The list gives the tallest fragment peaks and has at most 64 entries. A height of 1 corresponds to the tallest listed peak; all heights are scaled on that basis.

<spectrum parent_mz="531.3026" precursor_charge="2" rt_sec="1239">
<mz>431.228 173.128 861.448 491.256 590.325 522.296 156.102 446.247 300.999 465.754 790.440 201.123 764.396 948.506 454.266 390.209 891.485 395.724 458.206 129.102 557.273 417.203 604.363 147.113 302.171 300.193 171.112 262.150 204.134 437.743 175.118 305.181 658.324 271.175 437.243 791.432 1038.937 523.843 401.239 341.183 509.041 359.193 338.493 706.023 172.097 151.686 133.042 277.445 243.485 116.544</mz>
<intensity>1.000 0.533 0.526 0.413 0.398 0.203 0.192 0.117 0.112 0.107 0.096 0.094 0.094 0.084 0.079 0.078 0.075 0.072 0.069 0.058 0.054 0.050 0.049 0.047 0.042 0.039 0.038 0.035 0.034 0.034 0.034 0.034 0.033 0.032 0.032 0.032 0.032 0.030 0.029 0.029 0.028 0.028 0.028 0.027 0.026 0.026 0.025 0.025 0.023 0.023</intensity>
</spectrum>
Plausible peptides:
1. LGTK[+72.0211]VTGASR: 90%
Modified residues: lactylation on K4
Mass error: +2.8 ppm
Intensity explained: 37%
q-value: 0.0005
Fragment ions: y5+ at 491.256, y6+ at 590.325, p-H2O++ at 522.296, y8++ at 446.247, y9-H2O++ at 465.754, y7+ at 790.440, y9+ at 948.506, b4-H2O+ at 454.266, y4+ at 390.209, y8+ at 891.485, y7++ at 395.724, b2+ at 171.112, y2+ at 262.150, y8-H2O++ 13C at 437.743, y1+ at 175.118, y8-H2O++ at 437.243, internal TK[+72.0211]V at 401.239, internal GTK[+72.0211]-H2O at 341.183, internal GTK[+72.0211] at 359.193

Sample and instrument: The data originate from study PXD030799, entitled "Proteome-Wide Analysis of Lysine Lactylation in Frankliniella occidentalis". The sample originates from Frankliniella sp. BIOUG14947-G11. Experimental condition: material: whole insect; extract: anti-lactyllysine immunoaffinity enrichment. Digest: trypsin. Mass spectrometer Q Exactive HF, fragmentation HCD.